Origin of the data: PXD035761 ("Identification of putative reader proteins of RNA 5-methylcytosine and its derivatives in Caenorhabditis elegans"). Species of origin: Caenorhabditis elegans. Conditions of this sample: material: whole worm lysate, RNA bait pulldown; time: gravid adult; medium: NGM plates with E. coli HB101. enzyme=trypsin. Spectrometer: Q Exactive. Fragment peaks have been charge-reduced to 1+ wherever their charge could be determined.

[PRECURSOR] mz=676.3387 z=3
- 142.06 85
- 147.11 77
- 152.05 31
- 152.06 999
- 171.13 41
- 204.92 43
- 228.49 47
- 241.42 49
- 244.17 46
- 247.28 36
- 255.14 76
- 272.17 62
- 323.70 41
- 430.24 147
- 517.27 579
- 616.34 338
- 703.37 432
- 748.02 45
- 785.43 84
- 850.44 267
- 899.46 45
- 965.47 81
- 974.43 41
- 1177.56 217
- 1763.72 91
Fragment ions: 272.17 is y2 +PR, 430.24 is y4 +GT, 517.27 is y5 +S, 616.34 is y6 +V, 703.37 is y7 +S, 850.44 is y8 +F, 965.47 is y9 +D, 785.43 is b7, 899.46 is b8 +N, 1177.56 is b10 +YD, 255.14 is y2-NH3
Best match: KLQNMGINYDFSVSGTPR (0.99)
PTMs: none
Elemental formula: C88H139N25O28S
Bond coverage: 9 of 17
Source protein: RRM domain-containing protein (nifk-1, Q22135)
Residues: 165-182
Taxon: Caenorhabditis elegans
Precursor neutral mass: 2025.994 Da
Order taken from the database: K1-I7, G15-T16, P17-R18